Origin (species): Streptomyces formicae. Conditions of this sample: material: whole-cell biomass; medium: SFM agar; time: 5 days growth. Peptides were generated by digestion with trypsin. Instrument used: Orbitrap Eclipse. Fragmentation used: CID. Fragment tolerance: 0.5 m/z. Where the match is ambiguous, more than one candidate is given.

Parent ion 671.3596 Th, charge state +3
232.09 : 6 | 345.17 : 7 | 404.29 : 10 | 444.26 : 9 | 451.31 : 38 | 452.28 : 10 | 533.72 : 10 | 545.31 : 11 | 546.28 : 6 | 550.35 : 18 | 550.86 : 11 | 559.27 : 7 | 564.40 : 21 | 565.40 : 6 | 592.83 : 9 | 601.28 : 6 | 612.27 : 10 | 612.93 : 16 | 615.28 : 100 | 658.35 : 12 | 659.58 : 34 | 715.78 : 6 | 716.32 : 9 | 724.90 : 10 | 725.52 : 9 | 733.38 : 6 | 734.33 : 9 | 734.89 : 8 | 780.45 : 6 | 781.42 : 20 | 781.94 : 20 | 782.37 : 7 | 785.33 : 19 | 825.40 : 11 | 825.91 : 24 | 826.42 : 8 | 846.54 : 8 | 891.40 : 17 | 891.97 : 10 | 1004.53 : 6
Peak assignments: 232.09 (y2); 345.17 (y3); 444.26 (y4); 545.31 (y5); 592.83 (b9²⁺); 612.27 (b10-H2O²⁺); 658.35 (y6); 725.52 (b12-H2O²⁺); 733.38 (y14²⁺); 734.33 (b12²⁺); 785.33 (b13²⁺); 825.40 (b14-H2O²⁺); 891.40 (b15²⁺)
Possible sequences:
* (tmtpro)-DAGSFDDATGLLTVLGR (fairly confident)
PTMs: a TMTpro tag on the N-terminus
Elemental formula: C81[13C]7H143N21[15N]2O30
Error: +1.1 ppm
Cleavages seen: 7 of 16
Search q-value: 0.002
Source protein: Long-chain-fatty-acid--CoA ligase (KY5_6714, A0A291QJH5)
Species: Streptomyces formicae
Order not fixed by the main ion series: D1-G3, S4-T9, G10-L11, G16-R17